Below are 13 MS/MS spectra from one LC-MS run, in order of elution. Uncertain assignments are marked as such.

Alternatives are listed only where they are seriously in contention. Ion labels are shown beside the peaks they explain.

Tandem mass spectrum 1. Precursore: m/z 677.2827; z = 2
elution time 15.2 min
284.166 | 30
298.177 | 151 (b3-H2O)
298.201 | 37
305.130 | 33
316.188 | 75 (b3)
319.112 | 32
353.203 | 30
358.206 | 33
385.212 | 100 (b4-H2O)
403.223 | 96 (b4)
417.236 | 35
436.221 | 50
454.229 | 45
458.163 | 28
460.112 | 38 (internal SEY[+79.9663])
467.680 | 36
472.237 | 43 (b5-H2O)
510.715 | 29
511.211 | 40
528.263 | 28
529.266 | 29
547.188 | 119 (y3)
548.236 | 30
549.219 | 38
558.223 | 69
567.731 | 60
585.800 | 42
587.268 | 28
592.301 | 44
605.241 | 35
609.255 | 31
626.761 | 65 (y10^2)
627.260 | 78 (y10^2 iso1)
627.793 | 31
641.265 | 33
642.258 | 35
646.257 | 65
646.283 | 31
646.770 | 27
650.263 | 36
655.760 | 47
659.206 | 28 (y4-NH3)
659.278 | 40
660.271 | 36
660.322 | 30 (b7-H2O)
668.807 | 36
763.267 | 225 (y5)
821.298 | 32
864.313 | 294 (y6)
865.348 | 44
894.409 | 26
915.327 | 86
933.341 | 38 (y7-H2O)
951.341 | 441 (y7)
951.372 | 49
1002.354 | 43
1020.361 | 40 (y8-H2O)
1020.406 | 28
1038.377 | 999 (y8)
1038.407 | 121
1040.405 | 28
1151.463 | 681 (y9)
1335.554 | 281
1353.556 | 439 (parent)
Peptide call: TTISSTSEY[+79.9663]ER, 0.99

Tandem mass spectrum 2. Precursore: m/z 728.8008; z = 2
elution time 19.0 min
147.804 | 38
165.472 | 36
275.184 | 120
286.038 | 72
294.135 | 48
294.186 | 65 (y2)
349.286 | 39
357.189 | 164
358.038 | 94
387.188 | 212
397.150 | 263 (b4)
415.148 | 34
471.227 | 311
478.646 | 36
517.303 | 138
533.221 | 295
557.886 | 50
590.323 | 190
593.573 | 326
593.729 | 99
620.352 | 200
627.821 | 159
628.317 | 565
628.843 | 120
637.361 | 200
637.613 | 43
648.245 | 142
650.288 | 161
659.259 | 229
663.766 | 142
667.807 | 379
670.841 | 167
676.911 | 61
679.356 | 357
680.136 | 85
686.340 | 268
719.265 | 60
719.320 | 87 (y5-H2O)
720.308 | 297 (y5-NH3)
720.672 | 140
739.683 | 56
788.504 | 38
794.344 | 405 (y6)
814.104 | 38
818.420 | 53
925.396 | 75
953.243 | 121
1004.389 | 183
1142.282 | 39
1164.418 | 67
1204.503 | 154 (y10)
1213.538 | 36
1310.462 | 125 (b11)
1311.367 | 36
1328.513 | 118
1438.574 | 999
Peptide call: HDGSHEGTVY[+79.9663]FK, 0.90

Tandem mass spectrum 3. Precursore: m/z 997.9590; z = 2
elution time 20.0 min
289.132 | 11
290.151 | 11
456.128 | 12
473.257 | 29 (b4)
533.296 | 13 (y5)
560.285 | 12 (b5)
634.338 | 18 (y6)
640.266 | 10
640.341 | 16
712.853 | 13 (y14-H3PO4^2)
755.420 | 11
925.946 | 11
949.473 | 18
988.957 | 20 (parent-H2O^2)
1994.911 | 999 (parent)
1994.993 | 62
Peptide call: IAC[+57.0215]KSPPPES[+79.9663]VDTPTSTK, 0.50 / IAC[+57.0215]KS[+79.9663]PPPESVDTPTSTK, 0.05

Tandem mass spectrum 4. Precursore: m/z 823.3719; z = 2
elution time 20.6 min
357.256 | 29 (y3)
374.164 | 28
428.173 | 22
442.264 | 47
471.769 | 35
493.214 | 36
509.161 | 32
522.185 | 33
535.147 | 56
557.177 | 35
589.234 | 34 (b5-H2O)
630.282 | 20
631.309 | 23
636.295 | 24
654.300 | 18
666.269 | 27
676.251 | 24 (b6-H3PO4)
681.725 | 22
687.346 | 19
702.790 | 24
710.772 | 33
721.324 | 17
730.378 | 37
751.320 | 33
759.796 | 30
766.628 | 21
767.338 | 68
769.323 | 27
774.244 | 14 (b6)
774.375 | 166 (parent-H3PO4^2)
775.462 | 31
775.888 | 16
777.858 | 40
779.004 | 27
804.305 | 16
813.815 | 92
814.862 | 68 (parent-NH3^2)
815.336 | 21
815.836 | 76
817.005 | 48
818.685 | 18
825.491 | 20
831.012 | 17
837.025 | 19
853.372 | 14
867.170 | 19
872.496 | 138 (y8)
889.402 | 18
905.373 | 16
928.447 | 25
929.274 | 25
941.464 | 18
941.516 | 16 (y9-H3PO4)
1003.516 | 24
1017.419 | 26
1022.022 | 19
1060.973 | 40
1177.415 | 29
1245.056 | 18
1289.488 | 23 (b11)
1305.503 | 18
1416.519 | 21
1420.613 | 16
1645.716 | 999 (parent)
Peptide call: FSEQDS[+79.9663]PPPSHPLK, 0.50 / FS[+79.9663]EQDSPPPSHPLK, 0.10

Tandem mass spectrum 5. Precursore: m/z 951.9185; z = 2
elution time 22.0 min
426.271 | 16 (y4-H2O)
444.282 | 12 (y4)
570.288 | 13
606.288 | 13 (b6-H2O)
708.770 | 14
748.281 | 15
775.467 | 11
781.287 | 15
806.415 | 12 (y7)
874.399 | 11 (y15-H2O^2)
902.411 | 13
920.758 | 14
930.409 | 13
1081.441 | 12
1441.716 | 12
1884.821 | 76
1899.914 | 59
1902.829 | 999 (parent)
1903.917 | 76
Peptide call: HATNTVY[+79.9663]ETTC[+57.0215]TPISK, 0.30 / HATNT[+79.9663]VYETTC[+57.0215]TPISK, 0.10 / HATNTVYET[+79.9663]TC[+57.0215]TPISK, 0.10 / HAT[+79.9663]NTVYETTC[+57.0215]TPISK, 0.05

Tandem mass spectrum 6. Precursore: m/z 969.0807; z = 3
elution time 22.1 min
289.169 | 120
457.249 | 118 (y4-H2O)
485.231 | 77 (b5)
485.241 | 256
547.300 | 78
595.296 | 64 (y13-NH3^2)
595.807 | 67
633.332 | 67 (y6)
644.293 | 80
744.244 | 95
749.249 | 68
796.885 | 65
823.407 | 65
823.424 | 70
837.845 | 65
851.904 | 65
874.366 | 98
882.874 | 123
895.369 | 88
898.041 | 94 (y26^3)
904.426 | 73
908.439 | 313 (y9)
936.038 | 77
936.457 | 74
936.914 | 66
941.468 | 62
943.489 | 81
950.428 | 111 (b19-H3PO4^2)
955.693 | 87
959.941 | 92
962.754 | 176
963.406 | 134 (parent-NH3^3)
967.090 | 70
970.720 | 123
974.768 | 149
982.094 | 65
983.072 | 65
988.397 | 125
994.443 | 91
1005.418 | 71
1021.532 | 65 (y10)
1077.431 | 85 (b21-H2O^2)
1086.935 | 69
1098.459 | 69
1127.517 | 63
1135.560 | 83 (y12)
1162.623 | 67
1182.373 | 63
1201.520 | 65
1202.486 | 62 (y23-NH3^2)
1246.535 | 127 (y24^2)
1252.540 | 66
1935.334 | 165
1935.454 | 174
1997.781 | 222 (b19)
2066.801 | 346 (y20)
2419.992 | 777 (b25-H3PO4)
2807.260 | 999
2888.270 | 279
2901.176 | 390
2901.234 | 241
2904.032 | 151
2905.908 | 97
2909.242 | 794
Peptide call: VNEAAPEKPQDDS[+79.9663]GT[+79.9663]AGGISSTSASVNR, 0.80

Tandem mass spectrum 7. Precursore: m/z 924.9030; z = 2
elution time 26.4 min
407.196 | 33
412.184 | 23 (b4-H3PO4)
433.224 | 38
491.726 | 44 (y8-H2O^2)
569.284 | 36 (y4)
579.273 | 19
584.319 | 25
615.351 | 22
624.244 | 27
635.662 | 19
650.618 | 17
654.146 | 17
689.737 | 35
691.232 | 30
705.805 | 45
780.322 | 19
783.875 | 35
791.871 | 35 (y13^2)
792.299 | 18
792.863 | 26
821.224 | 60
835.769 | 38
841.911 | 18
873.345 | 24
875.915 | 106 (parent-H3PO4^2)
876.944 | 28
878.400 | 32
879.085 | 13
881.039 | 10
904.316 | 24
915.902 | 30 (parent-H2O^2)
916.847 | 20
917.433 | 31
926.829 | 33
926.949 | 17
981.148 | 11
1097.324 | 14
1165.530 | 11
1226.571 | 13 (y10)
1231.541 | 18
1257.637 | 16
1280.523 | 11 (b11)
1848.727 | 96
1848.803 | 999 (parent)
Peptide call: S[+79.9663]VENLPEC[+57.0215]GITHEQR, 0.90

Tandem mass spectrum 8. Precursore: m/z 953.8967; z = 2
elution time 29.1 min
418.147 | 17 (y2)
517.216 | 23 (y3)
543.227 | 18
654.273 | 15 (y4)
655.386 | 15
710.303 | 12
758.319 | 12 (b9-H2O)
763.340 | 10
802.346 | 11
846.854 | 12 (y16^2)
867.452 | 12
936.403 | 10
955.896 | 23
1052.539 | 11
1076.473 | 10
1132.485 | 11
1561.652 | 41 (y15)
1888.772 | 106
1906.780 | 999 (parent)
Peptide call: DVMGSSAGAGSGEFHVY[+79.9663]R, 0.90

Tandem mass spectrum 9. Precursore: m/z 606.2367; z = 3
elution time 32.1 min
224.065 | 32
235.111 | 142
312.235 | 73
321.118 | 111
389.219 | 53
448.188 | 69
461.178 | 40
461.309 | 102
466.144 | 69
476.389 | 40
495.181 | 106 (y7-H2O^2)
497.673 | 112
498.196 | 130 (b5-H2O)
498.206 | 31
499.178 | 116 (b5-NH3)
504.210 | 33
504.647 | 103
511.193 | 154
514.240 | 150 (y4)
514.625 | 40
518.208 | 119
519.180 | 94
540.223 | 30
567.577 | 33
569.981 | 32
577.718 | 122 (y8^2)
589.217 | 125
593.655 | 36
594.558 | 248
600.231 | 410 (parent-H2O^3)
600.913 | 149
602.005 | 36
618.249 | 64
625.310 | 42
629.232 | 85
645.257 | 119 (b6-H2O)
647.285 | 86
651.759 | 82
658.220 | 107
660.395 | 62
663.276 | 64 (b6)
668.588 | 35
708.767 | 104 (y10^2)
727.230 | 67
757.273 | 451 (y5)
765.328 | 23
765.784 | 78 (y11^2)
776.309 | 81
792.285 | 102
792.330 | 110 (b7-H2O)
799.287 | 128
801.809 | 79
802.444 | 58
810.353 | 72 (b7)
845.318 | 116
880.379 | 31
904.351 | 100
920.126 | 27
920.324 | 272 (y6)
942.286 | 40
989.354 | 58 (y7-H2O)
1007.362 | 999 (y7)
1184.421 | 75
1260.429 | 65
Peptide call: QSANDFFSYY[+79.9663]DSHR, 0.95

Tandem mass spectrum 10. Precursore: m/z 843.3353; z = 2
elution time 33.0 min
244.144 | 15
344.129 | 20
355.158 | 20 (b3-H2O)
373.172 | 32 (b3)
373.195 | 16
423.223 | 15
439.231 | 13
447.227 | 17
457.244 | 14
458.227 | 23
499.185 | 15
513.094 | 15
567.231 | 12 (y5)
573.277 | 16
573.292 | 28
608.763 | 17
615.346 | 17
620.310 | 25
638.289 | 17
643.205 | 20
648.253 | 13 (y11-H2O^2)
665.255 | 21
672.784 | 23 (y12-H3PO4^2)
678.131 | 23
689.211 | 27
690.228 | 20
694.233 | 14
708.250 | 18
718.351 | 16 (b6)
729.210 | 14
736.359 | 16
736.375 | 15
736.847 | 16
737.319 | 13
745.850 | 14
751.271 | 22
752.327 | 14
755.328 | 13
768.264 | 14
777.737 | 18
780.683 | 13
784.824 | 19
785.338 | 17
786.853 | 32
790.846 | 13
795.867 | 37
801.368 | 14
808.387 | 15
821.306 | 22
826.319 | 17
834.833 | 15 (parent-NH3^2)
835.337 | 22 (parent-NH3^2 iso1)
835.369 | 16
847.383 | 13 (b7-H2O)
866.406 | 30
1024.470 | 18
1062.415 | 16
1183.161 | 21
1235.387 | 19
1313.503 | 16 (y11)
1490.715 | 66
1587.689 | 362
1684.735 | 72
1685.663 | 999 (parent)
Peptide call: DKEPFTFSS[+79.9663]PAS[+79.9663]GR, 0.45 / DKEPFTFS[+79.9663]SPAS[+79.9663]GR, 0.35 / DKEPFTFS[+79.9663]S[+79.9663]PASGR, 0.05

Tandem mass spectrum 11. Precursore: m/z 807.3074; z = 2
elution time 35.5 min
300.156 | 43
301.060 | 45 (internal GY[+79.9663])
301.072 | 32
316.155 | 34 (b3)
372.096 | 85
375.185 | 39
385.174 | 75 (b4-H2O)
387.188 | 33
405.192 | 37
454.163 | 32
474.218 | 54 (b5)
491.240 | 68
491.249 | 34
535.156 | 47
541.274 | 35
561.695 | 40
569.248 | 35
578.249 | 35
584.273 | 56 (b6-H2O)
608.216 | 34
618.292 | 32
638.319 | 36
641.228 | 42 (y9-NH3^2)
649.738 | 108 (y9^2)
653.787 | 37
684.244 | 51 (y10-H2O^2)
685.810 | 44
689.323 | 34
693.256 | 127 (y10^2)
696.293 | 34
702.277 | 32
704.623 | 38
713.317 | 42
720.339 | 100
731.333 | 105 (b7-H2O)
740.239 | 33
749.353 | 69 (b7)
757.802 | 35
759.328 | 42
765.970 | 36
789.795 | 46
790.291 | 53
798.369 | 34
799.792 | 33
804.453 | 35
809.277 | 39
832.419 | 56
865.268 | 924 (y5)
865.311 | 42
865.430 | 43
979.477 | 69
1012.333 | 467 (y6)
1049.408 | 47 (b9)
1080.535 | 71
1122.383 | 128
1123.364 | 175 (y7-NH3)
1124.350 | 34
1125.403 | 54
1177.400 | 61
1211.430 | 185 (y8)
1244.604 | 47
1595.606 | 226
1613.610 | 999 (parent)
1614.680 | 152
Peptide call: LDSSAQFGY[+79.9663]Y[+79.9663]FR, 0.99

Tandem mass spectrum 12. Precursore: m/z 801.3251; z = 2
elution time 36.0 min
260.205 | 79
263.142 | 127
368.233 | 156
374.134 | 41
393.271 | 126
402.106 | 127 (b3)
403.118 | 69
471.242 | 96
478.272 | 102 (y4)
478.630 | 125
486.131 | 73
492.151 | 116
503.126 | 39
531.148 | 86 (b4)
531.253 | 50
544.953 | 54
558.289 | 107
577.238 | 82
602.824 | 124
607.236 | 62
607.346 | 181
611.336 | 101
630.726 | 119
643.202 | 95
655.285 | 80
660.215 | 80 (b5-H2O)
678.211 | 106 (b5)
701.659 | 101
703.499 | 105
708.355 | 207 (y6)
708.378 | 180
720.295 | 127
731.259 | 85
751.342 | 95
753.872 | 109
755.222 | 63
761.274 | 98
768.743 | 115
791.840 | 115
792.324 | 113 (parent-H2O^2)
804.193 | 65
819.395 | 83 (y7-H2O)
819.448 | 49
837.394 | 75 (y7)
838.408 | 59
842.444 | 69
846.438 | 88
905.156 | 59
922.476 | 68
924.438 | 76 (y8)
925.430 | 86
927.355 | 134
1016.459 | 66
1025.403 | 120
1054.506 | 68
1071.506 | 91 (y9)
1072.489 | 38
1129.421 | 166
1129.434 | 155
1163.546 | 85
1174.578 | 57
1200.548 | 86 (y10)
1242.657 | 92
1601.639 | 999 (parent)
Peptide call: SAY[+79.9663]EFSETESMLK, 0.98

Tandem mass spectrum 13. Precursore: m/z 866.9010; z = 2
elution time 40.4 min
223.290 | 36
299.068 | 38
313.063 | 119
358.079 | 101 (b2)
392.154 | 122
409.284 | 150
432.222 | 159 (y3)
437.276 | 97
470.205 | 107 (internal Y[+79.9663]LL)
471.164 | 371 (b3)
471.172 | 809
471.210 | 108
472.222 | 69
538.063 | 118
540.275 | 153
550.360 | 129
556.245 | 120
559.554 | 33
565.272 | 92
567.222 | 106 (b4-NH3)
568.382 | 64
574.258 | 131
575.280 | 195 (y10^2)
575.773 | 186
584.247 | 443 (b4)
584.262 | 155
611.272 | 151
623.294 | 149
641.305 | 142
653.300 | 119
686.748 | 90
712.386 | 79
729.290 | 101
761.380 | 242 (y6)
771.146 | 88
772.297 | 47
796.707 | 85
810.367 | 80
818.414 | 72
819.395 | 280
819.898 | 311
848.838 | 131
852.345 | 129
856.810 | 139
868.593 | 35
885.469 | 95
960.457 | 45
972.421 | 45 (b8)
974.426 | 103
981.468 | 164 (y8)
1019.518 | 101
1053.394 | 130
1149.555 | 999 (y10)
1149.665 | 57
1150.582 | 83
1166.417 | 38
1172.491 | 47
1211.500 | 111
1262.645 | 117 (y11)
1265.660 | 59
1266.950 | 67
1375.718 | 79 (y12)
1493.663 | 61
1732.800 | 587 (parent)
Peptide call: NY[+79.9663]LLPAGYSLEEQR, 0.90

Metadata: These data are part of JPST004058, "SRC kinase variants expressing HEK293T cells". Organism of origin: Homo sapiens. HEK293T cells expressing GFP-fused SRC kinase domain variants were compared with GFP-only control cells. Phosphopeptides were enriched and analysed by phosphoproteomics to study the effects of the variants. Protease: trypsin.